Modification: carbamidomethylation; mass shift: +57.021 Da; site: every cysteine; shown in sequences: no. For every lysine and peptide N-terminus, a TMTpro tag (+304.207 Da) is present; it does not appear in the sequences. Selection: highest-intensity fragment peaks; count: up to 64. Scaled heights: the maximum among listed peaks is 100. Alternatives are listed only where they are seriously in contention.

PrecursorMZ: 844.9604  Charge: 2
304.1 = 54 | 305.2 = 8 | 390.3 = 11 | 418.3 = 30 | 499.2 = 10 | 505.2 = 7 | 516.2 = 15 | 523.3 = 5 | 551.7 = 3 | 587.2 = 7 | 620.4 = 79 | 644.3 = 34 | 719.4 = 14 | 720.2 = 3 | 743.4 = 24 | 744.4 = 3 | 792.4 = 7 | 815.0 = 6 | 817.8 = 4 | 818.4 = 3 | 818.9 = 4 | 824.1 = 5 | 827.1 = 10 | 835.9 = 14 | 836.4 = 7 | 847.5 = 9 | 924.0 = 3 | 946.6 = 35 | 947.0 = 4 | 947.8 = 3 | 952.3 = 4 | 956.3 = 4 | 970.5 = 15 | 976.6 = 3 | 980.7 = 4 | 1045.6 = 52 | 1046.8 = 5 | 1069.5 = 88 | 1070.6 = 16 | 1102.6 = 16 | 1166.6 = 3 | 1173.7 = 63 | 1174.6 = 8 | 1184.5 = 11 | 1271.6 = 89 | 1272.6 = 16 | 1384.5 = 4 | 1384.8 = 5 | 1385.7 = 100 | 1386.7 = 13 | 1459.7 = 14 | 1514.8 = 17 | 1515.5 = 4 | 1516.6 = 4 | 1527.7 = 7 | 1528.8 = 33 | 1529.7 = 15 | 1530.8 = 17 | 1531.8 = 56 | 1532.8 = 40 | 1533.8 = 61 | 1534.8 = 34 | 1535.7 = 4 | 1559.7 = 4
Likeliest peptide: ISDVQVVGAPDER
Posterior probability: 0.99
Chemical formula: C66[13C]7H122N18[15N]2O25; Monoisotopic mass: 1687.9066 Da; Error: -0.2 ppm; Matched intensity: 69%; Bond coverage: 11 of 12; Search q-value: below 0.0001; Protein match: Acetoacetyl-CoA synthetase / Long-chain-fatty-acid--CoA ligase (KY5_6528, A0A291QJ60); Species: Streptomyces formicae; Neutral mass: 1687.906 Da; Stretches of unproven order: P10-D11
Peak assignments: {"y2": 304.1, "a1": 390.3, "b1": 418.3, "y4-NH3": 499.2, "b2": 505.2, "y4": 516.2, "y5": 587.2, "b3": 620.4, "y6": 644.3, "b4": 719.4, "b4 iso1": 720.2, "y7": 743.4, "y7 iso1": 744.4, "parent-H2O++": 835.9, "b5": 847.5, "b6": 946.6, "y9": 970.5, "b7": 1045.6, "b7 iso1": 1046.8, "y10": 1069.5, "y10 iso1": 1070.6, "b8": 1102.6, "y11-H2O": 1166.6, "b9": 1173.7, "b9 iso1": 1174.6, "y11": 1184.5, "y12": 1271.6, "y12 iso1": 1272.6, "b11": 1385.7, "b11 iso1": 1386.7, "b12": 1514.8}

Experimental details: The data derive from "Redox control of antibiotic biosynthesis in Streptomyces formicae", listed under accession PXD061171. The analysed material came from Streptomyces formicae. Peptides were produced with trypsin as the protease. Mass spectrometer: Orbitrap Eclipse. Fragmentation method: CID. Fragment m/z values are accurate only to about 0.5.